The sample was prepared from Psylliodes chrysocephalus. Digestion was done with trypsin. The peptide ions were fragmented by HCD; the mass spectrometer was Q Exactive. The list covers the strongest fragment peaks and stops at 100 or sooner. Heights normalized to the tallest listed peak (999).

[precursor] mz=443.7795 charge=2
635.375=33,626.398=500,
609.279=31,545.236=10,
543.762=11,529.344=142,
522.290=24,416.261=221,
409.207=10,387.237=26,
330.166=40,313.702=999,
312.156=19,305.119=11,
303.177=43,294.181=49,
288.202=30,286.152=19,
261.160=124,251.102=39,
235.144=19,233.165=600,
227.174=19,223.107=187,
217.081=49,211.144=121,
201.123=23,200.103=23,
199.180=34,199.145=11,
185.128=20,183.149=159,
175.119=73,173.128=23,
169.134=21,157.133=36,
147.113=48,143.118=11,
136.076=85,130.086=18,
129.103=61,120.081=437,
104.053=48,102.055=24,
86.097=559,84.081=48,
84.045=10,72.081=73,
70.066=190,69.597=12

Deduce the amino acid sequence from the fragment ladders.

In neutral form, the 2+ precursor at m/z 443.7795 has a mass of 885.544 Da.

The y series goes from the C-terminus, and its starting value is water plus a proton (19.018):
y1 175.119: +156.101 = R
y2 303.177: +128.058 = Q
y3 416.261: +113.084 = L/I
y4 529.344: +113.083 = L/I
y5 626.398: +97.054 = P
Delta (MH+ - last y): 260.15 = a mass that would fit F + L/I

That gives [260.15]PLLQR; these steps do not settle the rest. Read L as L or I.

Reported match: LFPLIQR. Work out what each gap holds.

LF weighs 260.152, for the gap of 260.15.
Total: 885.544 Da calculated, 885.544 Da from the precursor.

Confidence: high
Labelled peaks:
* 70.066 = imm. P
* 84.045 = imm. Q-NH3
* 86.097 = imm. L/I
* 120.081 = imm. F
* 175.119 = y1
* 183.149 = internal-PL-CO
* 199.180 = internal-LI-CO
* 211.144 = internal-PL
* 227.174 = internal-LI
* 233.165 = a2
* 261.160 = b2
* 286.152 = y2-NH3
* 303.177 = y2
* 313.702 = y5^2+
* 387.237 = y6^2+
* 416.261 = y3
* 529.344 = y4
* 626.398 = y5